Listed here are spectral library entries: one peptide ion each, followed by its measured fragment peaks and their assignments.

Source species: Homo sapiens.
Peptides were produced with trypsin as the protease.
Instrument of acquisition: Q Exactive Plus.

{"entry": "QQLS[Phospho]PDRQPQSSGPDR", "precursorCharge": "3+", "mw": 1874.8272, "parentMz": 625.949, "masses": [576.285, 829.402, 761.373, 341.218, 670.320, 587.285, 928.471, 224.103, 704.829, 295.176, 618.284, 196.108, 152.057, 175.119, 136.062, 564.282, 643.340, 323.175, 240.097, 567.280, 843.391, 811.382, 167.081, 244.165, 513.267, 718.825, 422.202, 129.075, 581.942, 793.359, 531.251, 509.236, 581.611, 619.948, 380.193, 169.133, 426.244, 558.280, 128.082, 459.723, 352.199, 485.272, 413.686, 444.221, 451.210, 312.048, 397.182, 395.204, 330.058, 404.203, 212.100, 257.125, 226.119, 387.186, 195.077, 272.171, 147.114, 149.462, 134.290], "heights": [100, 69, 60, 48, 46, 42, 29, 28, 27, 25, 23, 21, 19, 19, 19, 17, 17, 15, 13, 13, 13, 13, 12, 11, 11, 11, 10, 10, 10, 9, 9, 9, 8, 8, 8, 8, 7, 5, 4, 4, 3, 3, 3, 3, 3, 2, 2, 2, 2, 2, 2, 2, 2, 2, 2, 2, 2, 1, 1], "ion": ["", "", "y14-H3PO4^2", "", "y12^2", "", "", "", "y13-H3PO4^2", "", "y6", "", "", "y1", "", "y10^2", "", "", "b2-NH3", "", "y8", "", "", "", "", "", "y8^2", "", "", "", "y5", "", "", "prec-H2O^3", "", "", "", "", "", "", "b3-H2O", "", "y8-NH3^2", "y4", "", "", "", "", "", "b7-H3PO4^2", "", "b2", "", "", "", "", "", "", ""]}
Match probability: 0.99

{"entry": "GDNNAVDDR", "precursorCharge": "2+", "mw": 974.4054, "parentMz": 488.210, "masses": [290.145, 405.172, 504.240, 575.277, 175.119, 389.550, 438.763, 422.206, 689.322, 470.230, 129.102, 389.881, 423.549, 127.050, 383.873, 438.124, 375.542, 173.056, 147.112, 268.071, 691.365, 803.359, 130.086, 786.341, 367.086, 491.187, 395.551, 416.533, 309.627, 521.291, 672.296, 390.212, 472.178, 410.130, 212.066, 651.390, 384.114, 383.544, 229.093, 769.308, 260.639, 384.209, 392.118, 509.200, 244.165, 323.097, 375.873, 330.181, 145.061, 396.893, 420.112, 158.092, 369.869, 416.200, 428.210, 429.554, 265.058, 235.117, 423.883, 167.081, 287.099, 389.714, 225.050, 387.165], "heights": [100, 89, 84, 65, 49, 46, 43, 41, 32, 29, 27, 23, 21, 20, 19, 19, 17, 16, 16, 16, 14, 14, 14, 14, 13, 13, 12, 11, 11, 11, 11, 10, 10, 10, 10, 10, 10, 9, 9, 8, 8, 8, 8, 7, 7, 7, 7, 7, 6, 6, 6, 3, 3, 3, 3, 3, 3, 3, 3, 3, 3, 3, 3, 3], "ion": ["y2", "y3", "y4", "y5", "y1", "", "", "", "y6", "", "", "", "", "", "", "", "", "b2", "", "", "", "y7", "", "y7-NH3", "", "", "", "", "", "", "y6-NH3", "", "b5", "", "", "", "b4-NH3", "", "NN internal", "", "", "", "", "", "", "", "", "", "a2", "", "", "y1-NH3", "", "", "", "", "", "", "", "", "b3", "", "", "y3-H2O"]}
Match probability: 0.99

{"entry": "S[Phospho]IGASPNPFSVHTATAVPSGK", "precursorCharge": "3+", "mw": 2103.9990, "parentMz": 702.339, "masses": [388.218, 240.133, 699.871, 805.416, 155.117, 440.228, 152.056, 537.279, 879.442, 1073.560, 782.396, 212.102, 488.753, 968.513, 129.102, 380.194, 690.863, 848.931, 311.170, 976.497, 831.453, 1222.619, 1398.738, 183.114, 136.062, 370.208, 372.258, 233.149, 204.134, 912.458, 281.092, 730.408, 352.197, 171.149, 338.109, 253.094, 283.174, 173.128, 226.154, 147.112, 398.202, 659.366, 169.097, 436.216, 563.291, 309.154, 126.056, 799.410, 291.166, 185.092, 312.048, 756.892, 525.263, 342.129, 296.124, 167.081, 157.097, 391.701, 244.165, 171.076, 409.208, 132.102, 120.081, 260.124], "heights": [100, 73, 60, 42, 40, 36, 35, 27, 26, 25, 24, 24, 24, 21, 18, 17, 17, 17, 16, 16, 16, 15, 15, 14, 14, 14, 13, 13, 12, 12, 11, 11, 11, 10, 10, 10, 10, 10, 10, 9, 9, 8, 8, 8, 8, 8, 7, 7, 7, 7, 7, 7, 5, 4, 4, 4, 4, 4, 4, 4, 4, 3, 3, 3], "ion": ["y4", "b3-H3PO4", "y14^2", "y16^2", "", "", "", "", "", "", "", "PN internal", "", "y10", "y1-H2O", "", "y14-H2O^2", "y17^2", "b4-H3PO4", "", "y9", "", "y14", "b2-H3PO4", "", "y4-H2O", "", "", "y2", "", "b2", "y8", "", "", "b3", "a2", "", "", "", "y1", "b5-H3PO4", "y7", "", "", "", "PNP internal", "", "", "y3", "SP internal", "", "y15^2", "", "", "", "SP-H2O internal", "SP-CO internal", "", "", "", "", "", "immonium F", ""]}
Match probability: 0.99

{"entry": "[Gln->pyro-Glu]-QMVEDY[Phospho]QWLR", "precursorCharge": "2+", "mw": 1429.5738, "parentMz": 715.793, "masses": [175.118, 960.388, 1071.433, 845.367, 474.281, 288.202, 152.056, 136.062, 602.335, 470.095, 487.119, 314.151, 216.041, 120.080, 167.081, 342.146, 229.117, 585.315, 201.123, 199.263, 237.036, 172.579, 121.570], "heights": [100, 86, 79, 64, 59, 47, 39, 30, 19, 18, 18, 15, 13, 13, 11, 10, 10, 10, 9, 8, 8, 7, 6], "ion": ["y1", "y6", "y7-H2O", "y5", "y3", "y2", "", "", "y4", "", "DY[Phospho]Q internal", "a3", "immonium Y(ph)", "", "", "b3", "VE internal", "y4-NH3", "VE-CO internal", "", "", "", ""]}
Match probability: 0.99